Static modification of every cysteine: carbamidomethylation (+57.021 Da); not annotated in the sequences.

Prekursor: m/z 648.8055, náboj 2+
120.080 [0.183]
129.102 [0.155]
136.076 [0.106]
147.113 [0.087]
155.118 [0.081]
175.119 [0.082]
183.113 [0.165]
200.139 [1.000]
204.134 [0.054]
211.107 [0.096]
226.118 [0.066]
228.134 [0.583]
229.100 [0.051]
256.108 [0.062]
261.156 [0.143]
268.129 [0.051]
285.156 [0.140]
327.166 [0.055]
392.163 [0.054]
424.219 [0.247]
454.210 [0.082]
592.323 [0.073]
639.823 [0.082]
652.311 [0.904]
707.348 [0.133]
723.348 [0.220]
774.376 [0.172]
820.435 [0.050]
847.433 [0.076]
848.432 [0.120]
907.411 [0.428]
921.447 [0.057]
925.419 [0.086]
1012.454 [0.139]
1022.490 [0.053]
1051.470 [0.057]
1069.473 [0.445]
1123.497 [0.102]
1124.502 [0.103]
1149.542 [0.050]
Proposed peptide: NLGSW(+15.99)APMYGGK (confident, 98%)
PTMs: oxidation on W5 | Molecular formula: C58H85N15O17S | Theoretical neutral mass: 1295.5969 Da | Backbone bonds with an ion: 9 of 11 | Protein match: Hypothetical lipoprotein (Fjoh_1407, A5FK33) | Protein positions: 211-222 | Order not fixed by the main ion series: N1-L2, P7-M8
Peak labels:
120.080 [0.183] "n/a"
129.102 [0.155] "y1-H2O+"
136.076 [0.106] "imm(Y)"
147.113 [0.087] "y1+"
155.118 [0.081] "n/a"
175.119 [0.082] "n/a"
183.113 [0.165] "n/a"
200.139 [1.000] "a2+"
204.134 [0.054] "y2+"
211.107 [0.096] "b2-NH3+"
226.118 [0.066] "n/a"
228.134 [0.583] "b2+"
229.100 [0.051] "PM internal"
256.108 [0.062] "n/a"
261.156 [0.143] "y3+"
268.129 [0.051] "b3-NH3+"
285.156 [0.140] "b3+"
327.166 [0.055] "n/a"
392.163 [0.054] "PMY internal"
424.219 [0.247] "y4+"
454.210 [0.082] "n/a"
592.323 [0.073] "n/a"
639.823 [0.082] "n/a"
652.311 [0.904] "y6+"
707.348 [0.133] "n/a"
723.348 [0.220] "y7+"
774.376 [0.172] "n/a"
820.435 [0.050] "n/a"
847.433 [0.076] "n/a"
848.432 [0.120] "n/a"
907.411 [0.428] "n/a"
921.447 [0.057] "n/a"
925.419 [0.086] "y8+"
1012.454 [0.139] "y9+"
1022.490 [0.053] "n/a"
1051.470 [0.057] "y10-H2O+"
1069.473 [0.445] "y10+"
1123.497 [0.102] "n/a"
1124.502 [0.103] "n/a"
1149.542 [0.050] "n/a"

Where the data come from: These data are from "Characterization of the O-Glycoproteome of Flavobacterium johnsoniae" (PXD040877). Species: Flavobacterium johnsoniae UW101. The protease used was trypsin. Acquisition instrument: Orbitrap Fusion Lumos.